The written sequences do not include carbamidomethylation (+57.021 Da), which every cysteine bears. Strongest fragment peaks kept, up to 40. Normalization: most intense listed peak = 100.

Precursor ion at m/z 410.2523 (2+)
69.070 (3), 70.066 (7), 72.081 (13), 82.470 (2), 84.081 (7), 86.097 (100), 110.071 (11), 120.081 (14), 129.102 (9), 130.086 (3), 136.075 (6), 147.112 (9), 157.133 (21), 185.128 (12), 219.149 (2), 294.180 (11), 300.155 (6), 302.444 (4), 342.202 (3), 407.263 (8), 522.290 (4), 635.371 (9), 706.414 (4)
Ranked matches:
#1 IAIDLFK	confident, 99%
Formula: C40H66N8O10
Monoisotopic mass: 818.4902 Da
Mass error: -0.2 ppm
Matched intensity: 82%
From protein: Heparin cofactor 2 (SERPIND1, P05546)
Species: Homo sapiens
Precursor neutral mass: 818.490 Da
Interpreted peaks:
m/z 84.081: imm K-NH3
m/z 86.097: imm L/I
m/z 120.081: imm F
m/z 129.102: y(1)-H2O
m/z 130.086: y(1)-NH3
m/z 147.112: y(1)
m/z 157.133: a(2)
m/z 185.128: b(2)
m/z 294.180: y(2)
m/z 300.155: int(AID)
m/z 342.202: int(IDL)
m/z 407.263: y(3)
m/z 522.290: y(4)
m/z 635.371: y(5)
m/z 706.414: y(6)

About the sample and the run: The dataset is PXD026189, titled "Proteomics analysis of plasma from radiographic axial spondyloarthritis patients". The material is from Homo sapiens. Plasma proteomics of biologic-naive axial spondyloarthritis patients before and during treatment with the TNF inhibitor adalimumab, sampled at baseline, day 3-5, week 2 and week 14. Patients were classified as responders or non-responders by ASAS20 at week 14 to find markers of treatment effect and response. Sample details: material: depleted plasma; time: baseline; treatment: none (pre-treatment); clinical group: axial spondyloarthritis, responder. Proteolysis was carried out with trypsin. Tandem mass spectra were obtained on Q Exactive HF.